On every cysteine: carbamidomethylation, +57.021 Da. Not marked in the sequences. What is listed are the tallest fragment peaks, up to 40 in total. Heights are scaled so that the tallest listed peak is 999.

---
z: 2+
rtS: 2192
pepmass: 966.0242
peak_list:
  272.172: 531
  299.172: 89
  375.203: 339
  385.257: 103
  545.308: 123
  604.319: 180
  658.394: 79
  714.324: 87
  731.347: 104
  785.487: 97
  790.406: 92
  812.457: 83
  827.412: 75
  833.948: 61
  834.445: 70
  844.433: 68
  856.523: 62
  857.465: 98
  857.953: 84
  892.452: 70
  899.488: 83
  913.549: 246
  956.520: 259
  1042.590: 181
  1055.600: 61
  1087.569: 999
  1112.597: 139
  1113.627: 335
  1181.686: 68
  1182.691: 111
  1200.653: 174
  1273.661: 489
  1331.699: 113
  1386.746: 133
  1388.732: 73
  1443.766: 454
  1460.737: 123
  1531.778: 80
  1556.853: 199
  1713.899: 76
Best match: FVQLGLCAEGASSLLIPR
Estimated confidence: high, 99%
Competing matches: n/a
Elemental formula: C86H143N23O25S; Calculated monoisotopic mass: 1930.0346 Da; Explained intensity: 52%; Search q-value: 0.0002; Source protein: Enoyl-CoA hydratase/isomerase family protein (MXAN_7157, Q1CWF3); Residues: 129-146; Protein's organism: Myxococcus xanthus; Measured neutral mass: 1930.034 Da; Peptide ends: one end was not made by the enzyme
Peak assignments: 272.172 (y2) | 385.257 (y3) | 785.487 (y7) | 856.523 (y8) | 913.549 (y9) | 1042.590 (y10) | 1113.627 (y11) | 1273.661 (y12) | 1386.746 (y13) | 1443.766 (y14) | 1556.853 (y15) | 375.203 (b3) | 545.308 (b5) | 658.394 (b6) | 833.948 (y16-H2O++) | 834.445 (y16-NH3++) | 299.172 (internal QLG)

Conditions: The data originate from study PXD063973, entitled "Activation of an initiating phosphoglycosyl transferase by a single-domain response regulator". Sampled organism(s): Myxococcus xanthus DK 1622. Conditions of this sample: strain: DK1622 background; material: cells. For digestion, trypsin was used. The fragmentation method was HCD, and the measurements were made on Orbitrap Exploris 480.